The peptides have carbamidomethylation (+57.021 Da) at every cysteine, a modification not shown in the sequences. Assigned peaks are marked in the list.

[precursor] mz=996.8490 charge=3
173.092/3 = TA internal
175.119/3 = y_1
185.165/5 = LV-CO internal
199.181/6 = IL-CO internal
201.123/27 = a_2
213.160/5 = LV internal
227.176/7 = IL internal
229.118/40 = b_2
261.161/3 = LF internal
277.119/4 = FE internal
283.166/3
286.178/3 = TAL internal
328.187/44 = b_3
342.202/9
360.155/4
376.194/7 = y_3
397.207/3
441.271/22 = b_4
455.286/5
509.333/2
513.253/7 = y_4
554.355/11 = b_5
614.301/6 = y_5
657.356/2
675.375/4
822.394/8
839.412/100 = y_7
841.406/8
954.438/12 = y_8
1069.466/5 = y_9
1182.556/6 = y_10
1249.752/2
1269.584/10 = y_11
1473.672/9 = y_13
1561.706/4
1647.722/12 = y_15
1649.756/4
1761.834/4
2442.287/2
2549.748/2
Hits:
  DLVILLFETALLSSGFSLDDPQTHSNR	0.99
Mods: none; Share of listed intensity explained: 85%; Backbone bonds with an ion: 15 of 26; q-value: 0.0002; Neutral mass: 2987.525 Da; Residues the ladder does not order: D1-L2, L6-L12, G15-F16, P21-Q22, S25-N26

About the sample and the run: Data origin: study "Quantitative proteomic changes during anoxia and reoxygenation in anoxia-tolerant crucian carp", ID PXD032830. Sample conditions: organism: Carassius carassius. Peptides were generated by digestion with trypsin. The data come from Q Exactive.